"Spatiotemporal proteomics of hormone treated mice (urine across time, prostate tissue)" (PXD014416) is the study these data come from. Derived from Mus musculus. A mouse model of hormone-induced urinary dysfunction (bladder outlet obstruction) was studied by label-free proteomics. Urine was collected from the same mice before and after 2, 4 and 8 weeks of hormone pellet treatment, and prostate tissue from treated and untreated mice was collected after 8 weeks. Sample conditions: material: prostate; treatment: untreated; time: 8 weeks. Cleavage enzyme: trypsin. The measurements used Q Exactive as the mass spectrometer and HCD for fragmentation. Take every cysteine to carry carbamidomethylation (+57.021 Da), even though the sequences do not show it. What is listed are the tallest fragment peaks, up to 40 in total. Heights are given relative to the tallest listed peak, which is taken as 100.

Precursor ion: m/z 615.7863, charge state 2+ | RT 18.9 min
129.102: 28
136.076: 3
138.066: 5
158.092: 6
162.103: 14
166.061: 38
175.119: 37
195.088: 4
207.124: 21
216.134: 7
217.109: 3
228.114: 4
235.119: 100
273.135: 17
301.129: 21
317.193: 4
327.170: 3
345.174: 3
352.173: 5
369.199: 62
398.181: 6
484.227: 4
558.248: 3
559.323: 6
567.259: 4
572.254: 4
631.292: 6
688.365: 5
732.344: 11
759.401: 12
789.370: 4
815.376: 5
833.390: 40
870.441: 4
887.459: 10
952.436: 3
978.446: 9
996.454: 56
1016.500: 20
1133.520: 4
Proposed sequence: PHYTTFDGHR - 99%
Elemental formula: C55H75N17O16
Precursor error: +0.2 ppm
Matched intensity: 71%
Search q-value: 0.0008
From protein: Mucin-2 (Fcgbpl1, E9PVG8)
Residues: 62-71
Specificity: one end was not made by the enzyme
Residues the ladder does not order: G8-H9
Peak identities: 136.076 -> immonium Y, 158.092 -> y1-NH3, 175.119 -> y1, 195.088 -> int GH, 207.124 -> a2, 217.109 -> b2-H2O, 235.119 -> b2, 273.135 -> int HY-CO, 301.129 -> int HY, 352.173 -> y3-NH3, 369.199 -> y3, 398.181 -> b3, 484.227 -> y4, 558.248 -> y9-H2O++, 567.259 -> y9++, 631.292 -> y5, 732.344 -> y6, 815.376 -> y7-H2O, 833.390 -> y7, 978.446 -> y8-H2O, 996.454 -> y8, 1133.520 -> y9